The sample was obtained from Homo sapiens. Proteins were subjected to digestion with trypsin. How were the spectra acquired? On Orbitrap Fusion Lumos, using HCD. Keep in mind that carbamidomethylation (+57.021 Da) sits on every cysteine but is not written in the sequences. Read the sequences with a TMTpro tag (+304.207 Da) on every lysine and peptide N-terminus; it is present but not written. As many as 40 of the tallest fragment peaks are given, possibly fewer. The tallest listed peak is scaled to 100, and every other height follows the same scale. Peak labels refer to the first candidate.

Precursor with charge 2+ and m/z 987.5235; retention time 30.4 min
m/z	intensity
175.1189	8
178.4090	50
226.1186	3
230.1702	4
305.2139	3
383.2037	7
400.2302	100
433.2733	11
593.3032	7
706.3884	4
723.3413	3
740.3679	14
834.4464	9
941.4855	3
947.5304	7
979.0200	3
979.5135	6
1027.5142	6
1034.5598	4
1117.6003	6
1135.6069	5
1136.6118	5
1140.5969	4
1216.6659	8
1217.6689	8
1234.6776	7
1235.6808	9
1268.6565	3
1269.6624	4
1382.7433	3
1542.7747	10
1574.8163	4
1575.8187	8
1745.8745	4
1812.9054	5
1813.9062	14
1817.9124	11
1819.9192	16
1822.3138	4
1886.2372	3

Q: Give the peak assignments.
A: 175.1189 (y1+), 226.1186 (PQ internal), 305.2139 (intact tag), 383.2037 (y3-NH3+), 400.2302 (y3+), 433.2733 (b1+), 593.3032 (b2+), 706.3884 (b3+), 723.3413 (y7-NH3+), 740.3679 (y7+), 834.4464 (b4+), 947.5304 (b5+), 1027.5142 (y10+), 1034.5598 (b6+), 1117.6003 (b7-H2O+), 1135.6069 (b7+), 1136.6118 (b7+ isotope), 1140.5969 (y11+), 1216.6659 (b8-H2O+), 1217.6689 (b8-H2O+ isotope), 1234.6776 (b8+), 1235.6808 (b8+ isotope), 1268.6565 (y12+), 1269.6624 (y12+ isotope), 1574.8163 (b12+), 1575.8187 (b12+ isotope)

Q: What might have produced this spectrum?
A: QCLQLSTVPGADPQR [secure]